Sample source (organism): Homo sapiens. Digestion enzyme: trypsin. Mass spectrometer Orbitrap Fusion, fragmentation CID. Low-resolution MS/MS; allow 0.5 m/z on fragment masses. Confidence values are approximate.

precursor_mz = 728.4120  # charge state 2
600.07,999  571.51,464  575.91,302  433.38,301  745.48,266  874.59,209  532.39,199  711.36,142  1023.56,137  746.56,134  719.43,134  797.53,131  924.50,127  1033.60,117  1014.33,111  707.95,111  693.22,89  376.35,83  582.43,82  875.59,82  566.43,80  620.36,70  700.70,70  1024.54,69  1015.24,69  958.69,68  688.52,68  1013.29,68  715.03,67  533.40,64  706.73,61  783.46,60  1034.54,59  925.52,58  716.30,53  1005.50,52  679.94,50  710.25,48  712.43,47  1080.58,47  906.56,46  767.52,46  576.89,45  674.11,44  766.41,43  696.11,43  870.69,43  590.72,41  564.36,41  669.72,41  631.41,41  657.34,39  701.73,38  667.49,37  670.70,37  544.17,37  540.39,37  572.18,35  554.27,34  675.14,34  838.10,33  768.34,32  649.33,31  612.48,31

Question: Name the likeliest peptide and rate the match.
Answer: AWGPGLEGGVVGK(tmt) (prob. 0.99)

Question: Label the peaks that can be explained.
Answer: 376.35 -> y1, 433.38 -> y2, 532.39 -> y3, 533.40 -> y3 isotope, 564.36 -> b6-H2O, 571.51 -> y10++, 582.43 -> b6, 600.07 -> y11++, 631.41 -> y4, 688.52 -> y5, 693.22 -> y12++, 711.36 -> b7, 712.43 -> b7 isotope, 719.43 -> parent-H2O++, 745.48 -> y6, 746.56 -> y6 isotope, 874.59 -> y7, 875.59 -> y7 isotope, 906.56 -> b10-H2O, 924.50 -> b10, 925.52 -> b10 isotope, 1005.50 -> b11-H2O, 1023.56 -> b11, 1024.54 -> b11 isotope, 1080.58 -> b12

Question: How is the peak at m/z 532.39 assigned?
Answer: Assignment for m/z 532.39: y3, i.e. the last 3 residues (VGK), charge 1+.

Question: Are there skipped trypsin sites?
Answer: None present.

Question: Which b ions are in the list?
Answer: b6, b7, b10, b11 and b12.